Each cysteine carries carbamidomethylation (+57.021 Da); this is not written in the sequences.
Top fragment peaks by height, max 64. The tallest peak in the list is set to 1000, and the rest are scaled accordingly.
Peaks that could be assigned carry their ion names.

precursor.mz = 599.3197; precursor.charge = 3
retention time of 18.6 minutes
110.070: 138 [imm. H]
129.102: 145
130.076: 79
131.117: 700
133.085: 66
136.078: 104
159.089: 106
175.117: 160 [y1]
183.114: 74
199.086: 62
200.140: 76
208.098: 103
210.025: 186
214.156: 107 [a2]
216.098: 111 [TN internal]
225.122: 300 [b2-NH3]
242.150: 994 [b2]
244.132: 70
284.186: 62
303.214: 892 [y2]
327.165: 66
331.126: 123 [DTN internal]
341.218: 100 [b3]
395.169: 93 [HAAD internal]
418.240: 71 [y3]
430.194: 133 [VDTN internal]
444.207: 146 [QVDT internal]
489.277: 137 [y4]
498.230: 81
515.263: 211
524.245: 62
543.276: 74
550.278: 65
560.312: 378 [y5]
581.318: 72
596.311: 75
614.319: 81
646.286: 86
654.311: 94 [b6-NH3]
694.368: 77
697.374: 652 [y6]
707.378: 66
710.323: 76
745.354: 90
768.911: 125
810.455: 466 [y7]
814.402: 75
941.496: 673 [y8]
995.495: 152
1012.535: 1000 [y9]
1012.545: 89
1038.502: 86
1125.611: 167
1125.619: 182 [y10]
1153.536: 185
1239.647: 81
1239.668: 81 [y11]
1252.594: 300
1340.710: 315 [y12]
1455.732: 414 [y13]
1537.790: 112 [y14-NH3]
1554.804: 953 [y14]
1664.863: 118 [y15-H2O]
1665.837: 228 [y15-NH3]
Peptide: LQVDTNIAMIHAADKR
Certainty: 0.99
Lower-ranked matches: none found
Formula: C76H130N24O24S | Monoisotopic mass: 1794.9411 Da | Mass error: -2.1 ppm | Share of listed intensity explained: 68% | Bond coverage: 14 of 15 | Observed mass: 1794.937 Da

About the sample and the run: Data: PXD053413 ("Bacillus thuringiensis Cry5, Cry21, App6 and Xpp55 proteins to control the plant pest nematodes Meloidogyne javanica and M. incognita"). Derived from Bacillus thuringiensis. Peptides were produced with trypsin as the protease. MS used: TripleTOF 6600.